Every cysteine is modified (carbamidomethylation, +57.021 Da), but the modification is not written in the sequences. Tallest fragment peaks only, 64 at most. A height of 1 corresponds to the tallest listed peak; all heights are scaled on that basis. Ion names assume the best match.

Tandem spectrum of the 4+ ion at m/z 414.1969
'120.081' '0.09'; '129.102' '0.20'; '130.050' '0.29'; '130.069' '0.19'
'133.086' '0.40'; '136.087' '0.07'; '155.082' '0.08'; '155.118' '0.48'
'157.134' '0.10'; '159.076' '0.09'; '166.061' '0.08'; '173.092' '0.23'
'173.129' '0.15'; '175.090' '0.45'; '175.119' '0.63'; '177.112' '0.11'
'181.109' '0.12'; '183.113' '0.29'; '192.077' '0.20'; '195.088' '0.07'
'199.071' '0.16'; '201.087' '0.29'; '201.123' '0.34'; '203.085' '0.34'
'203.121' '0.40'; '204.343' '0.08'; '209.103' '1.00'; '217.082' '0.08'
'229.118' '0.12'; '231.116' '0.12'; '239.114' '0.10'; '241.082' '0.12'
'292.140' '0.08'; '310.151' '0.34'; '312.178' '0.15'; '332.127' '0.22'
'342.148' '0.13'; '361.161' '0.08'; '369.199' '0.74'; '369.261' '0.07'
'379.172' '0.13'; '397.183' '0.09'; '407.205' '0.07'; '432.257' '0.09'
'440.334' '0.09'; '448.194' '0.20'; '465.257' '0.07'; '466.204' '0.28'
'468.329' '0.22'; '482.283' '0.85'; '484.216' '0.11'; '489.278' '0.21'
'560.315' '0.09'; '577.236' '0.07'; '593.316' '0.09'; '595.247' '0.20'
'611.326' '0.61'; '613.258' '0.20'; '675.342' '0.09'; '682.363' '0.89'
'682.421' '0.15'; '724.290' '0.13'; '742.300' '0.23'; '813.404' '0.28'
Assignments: y1 at 175.12; y2 at 312.18; y3 at 369.20; y4 at 482.28; y5 at 611.33; y6 at 682.36; y7 at 813.40; y7²⁺ at 407.21; b2 at 209.10; b3 at 310.15; b4 at 397.18; b5 at 484.22; b6 at 613.26; b7 at 742.30; y4-NH3 at 465.26; y5-H2O at 593.32; b3-H2O at 292.14; b4-H2O at 379.17; b5-H2O at 466.20; b6-H2O at 595.25; b7-H2O at 724.29; a2 at 181.11; AE-CO internal at 173.09; MA-CO internal at 175.09; GH internal at 195.09; SE-H2O internal at 199.07; AE internal at 201.09; EV-CO internal at 201.12; MA internal at 203.09; VM-CO internal at 203.12; SE internal at 217.08; EV internal at 229.12; VM internal at 231.12; HT internal at 239.11; MAE internal at 332.13
ID: AHTSSEEVMAELGHR [99%]
Mods: none
Chemical formula: C67H108N22O25S
Share of listed intensity explained: 69%
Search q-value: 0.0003
Neutral mass: 1652.758 Da
Termini: one end was not made by the enzyme
Residues whose order the peaks leave open: A1-H2

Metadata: The protease used was trypsin. Analysis was carried out on Q Exactive.